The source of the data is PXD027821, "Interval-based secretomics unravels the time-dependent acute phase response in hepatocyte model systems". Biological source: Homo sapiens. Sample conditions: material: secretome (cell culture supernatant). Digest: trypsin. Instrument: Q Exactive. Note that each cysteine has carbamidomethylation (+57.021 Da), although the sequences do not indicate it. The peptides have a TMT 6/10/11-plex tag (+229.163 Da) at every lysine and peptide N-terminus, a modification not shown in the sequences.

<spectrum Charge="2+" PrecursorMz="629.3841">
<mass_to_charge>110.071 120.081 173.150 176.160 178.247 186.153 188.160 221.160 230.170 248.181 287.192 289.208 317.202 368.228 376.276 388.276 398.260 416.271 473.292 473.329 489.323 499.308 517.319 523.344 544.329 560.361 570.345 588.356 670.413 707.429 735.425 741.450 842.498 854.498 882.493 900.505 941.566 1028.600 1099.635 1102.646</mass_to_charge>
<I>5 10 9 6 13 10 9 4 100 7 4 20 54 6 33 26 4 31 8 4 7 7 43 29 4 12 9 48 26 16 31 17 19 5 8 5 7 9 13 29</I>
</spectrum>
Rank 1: SVTAFFK, confident, 99%
Chemical formula: C55[13C]8H98N10[15N]2O14
Monoisotopic mass: 1256.7535 Da
Explained intensity: 79%
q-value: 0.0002
Protein: Eukaryotic translation initiation factor 4 gamma 1 (EIF4G1, Q04637)
Order taken from the database: none
Assignments: {"F immonium": 120.08, "cleaved tag": 230.17, "a1": 289.21, "b1": 317.20, "y1": 376.28, "a2": 388.28, "b2-H2O": 398.26, "b2": 416.27, "a3": 489.32, "b3-H2O": 499.31, "b3": 517.32, "y2": 523.34, "a4": 560.36, "b4-H2O": 570.35, "b4": 588.36, "y3": 670.41, "a5": 707.43, "b5": 735.43, "y4": 741.45, "y5": 842.50, "a6": 854.50, "b6": 882.49, "y6": 941.57}